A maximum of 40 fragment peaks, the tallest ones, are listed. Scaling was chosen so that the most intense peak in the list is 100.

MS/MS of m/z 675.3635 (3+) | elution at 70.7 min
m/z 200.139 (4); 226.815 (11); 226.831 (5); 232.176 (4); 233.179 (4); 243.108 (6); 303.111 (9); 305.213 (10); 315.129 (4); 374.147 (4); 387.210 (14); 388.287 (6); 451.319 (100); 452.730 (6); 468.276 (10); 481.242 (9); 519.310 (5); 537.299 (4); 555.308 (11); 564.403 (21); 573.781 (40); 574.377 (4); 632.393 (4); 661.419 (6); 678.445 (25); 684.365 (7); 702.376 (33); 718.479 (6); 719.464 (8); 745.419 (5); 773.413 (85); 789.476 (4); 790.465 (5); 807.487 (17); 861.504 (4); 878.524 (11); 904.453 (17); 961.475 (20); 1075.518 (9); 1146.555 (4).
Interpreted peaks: int. GNA = 243.108; int. MGN = 303.111; intact tag = 305.213; int. AEN = 315.129; int. AMGN = 374.147; y1 = 451.319; b1 = 468.276; b2-H2O = 537.299; b2 = 555.308; y2 = 564.403; y3-NH3 = 661.419; y3 = 678.445; b3-H2O = 684.365; b3 = 702.376; a4 = 745.419; b4 = 773.413; y4-H2O = 789.476; y4-NH3 = 790.465; y4 = 807.487; y5-NH3 = 861.504; y5 = 878.524; b5 = 904.453; b6 = 961.475; b7 = 1075.518; b8 = 1146.555
Candidate: [TMTpro]-YSFAMGNAAENIK[TMTpro]
Est. probability: 99%
PTMs: a TMTpro tag on the N-terminus and a TMTpro tag on K13
Formula: C78[13C]14H144N18[15N]4O26S
Theoretical neutral mass: 2023.0694 Da
Precursor error: -0.4 ppm
Explained intensity: 77%
Bond coverage: 12 of 12
Residues whose order the peaks leave open: none

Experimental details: Digest: trypsin. For these measurements the instrument was Orbitrap Fusion Lumos.